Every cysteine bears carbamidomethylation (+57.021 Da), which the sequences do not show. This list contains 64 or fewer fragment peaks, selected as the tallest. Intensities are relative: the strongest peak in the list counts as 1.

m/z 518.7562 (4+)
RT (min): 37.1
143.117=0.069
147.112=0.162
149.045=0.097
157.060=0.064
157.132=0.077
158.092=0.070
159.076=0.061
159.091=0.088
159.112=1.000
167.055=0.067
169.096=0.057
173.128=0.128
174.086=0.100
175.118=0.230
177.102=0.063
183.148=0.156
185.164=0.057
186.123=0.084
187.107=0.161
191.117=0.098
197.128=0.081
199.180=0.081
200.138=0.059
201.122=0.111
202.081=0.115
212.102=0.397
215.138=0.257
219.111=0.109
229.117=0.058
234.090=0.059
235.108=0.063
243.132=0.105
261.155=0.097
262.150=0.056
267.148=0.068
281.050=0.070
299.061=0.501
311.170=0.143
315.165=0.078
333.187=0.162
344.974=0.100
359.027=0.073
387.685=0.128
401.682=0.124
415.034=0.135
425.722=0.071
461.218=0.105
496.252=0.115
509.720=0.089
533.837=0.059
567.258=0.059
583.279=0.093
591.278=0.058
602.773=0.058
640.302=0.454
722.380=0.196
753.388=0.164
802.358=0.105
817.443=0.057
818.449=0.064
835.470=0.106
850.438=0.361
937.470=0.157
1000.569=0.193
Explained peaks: {"158.092": "y1-NH3", "159.112": "a2", "169.096": "b2-H2O", "175.118": "y1", "187.107": "b2", "262.150": "y2", "333.187": "y3", "425.722": "y8(2+)", "496.252": "y4", "583.279": "y5", "602.773": "b12-H2O(2+)", "640.302": "y6", "753.388": "y7", "850.438": "y8", "937.470": "y9"}
Putative IDs:
1. SVLDQHGGGHFSPLGSYASR (0.99)
Modifications: none; Elemental formula: C90H134N28O29; Calculated monoisotopic mass: 2070.9872 Da; Precursor error: +4.1 ppm; Share of listed intensity explained: 37%; Bond coverage: 10 of 19; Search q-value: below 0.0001; Protein: glutathione gamma-glutamylcysteinyltransferase (PHATRDRAFT_50006, B7GCL1); Protein's organism: Phaeodactylum tricornutum; Order not shown by the fragments: S1-V2, L3-F11

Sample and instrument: The sample was prepared from Phaeodactylum tricornutum. Proteins were digested with trypsin. For these measurements the instrument was Q Exactive Plus.